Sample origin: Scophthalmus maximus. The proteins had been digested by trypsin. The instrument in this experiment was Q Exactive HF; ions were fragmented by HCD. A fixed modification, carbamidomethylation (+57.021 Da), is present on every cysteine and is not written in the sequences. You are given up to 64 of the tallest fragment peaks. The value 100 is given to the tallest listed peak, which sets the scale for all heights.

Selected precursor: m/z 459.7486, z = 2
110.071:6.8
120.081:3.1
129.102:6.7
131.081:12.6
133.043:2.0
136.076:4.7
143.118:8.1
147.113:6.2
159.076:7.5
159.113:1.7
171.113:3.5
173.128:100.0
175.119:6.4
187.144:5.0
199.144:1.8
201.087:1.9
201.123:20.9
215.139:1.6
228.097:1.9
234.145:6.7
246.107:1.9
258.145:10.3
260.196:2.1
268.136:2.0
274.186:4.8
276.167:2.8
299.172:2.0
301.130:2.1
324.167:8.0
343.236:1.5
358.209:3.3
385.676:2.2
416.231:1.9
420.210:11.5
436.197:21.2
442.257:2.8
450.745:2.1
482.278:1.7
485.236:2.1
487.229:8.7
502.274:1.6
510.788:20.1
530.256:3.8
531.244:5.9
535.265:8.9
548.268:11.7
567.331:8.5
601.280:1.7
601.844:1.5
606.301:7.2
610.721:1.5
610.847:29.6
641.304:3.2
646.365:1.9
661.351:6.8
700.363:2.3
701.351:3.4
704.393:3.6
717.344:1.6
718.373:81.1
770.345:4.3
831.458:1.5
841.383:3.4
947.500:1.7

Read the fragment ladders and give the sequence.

Precursor: m/z 459.7486; charge: 2+; neutral mass: 917.483 Da.

Reading the y ions from the C-terminus, with water plus a proton (19.018) as the start:
y1 147.113: +128.095 = K
y2 234.145: +87.032 = S
y ion 420.210: +186.065 = a gap that may be W, or A + D, or E + G (this step gives no order)
y ion 548.268: +128.058 = Q
y ion 661.351: +113.083 = L/I
y ion 718.373: +57.022 = G
y ion 831.458: +113.085 = L/I
From the last y ion to the intact peptide (MH+): 87.03 = S

The b series is read from the N-terminus and starts from a proton (1.007):
b2 201.123: +200.116 = a gap that may be L/I + S, or T + V (this step gives no order)
b3 258.145: +57.022 = G

Combined: SLGLQ[186.065]SK. These steps give only the mass of each gap. L is written for L/I.

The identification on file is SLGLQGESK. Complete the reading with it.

186.065: GE, 186.064 by calculation
Total: 917.482 Da calculated, 917.483 Da from the precursor.

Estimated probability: 99%
Peak labels: 129.102 -> y1-H2O; 143.118 -> int(LG-CO); 147.113 -> y1; 171.113 -> int(LG); 173.128 -> a2; 201.123 -> b2; 234.145 -> y2; 258.145 -> b3; 299.172 -> int(GLQ); 416.231 -> y8++; 420.210 -> y4; 450.745 -> precursor-H2O++; 530.256 -> y5-H2O; 531.244 -> y5-NH3; 548.268 -> y5; 661.351 -> y6; 700.363 -> y7-H2O; 701.351 -> y7-NH3; 718.373 -> y7; 831.458 -> y8
Further peaks fit a co-eluting peptide: SVHYPGEAVCTR, 3+, precursor 459.22. Ions: 175.119 -> y1; 276.167 -> y2; 324.167 -> b3; 436.197 -> y3; 487.229 -> b4; 535.265 -> y4; 606.301 -> y5; 641.304 -> b6; 770.345 -> b7; 841.383 -> b8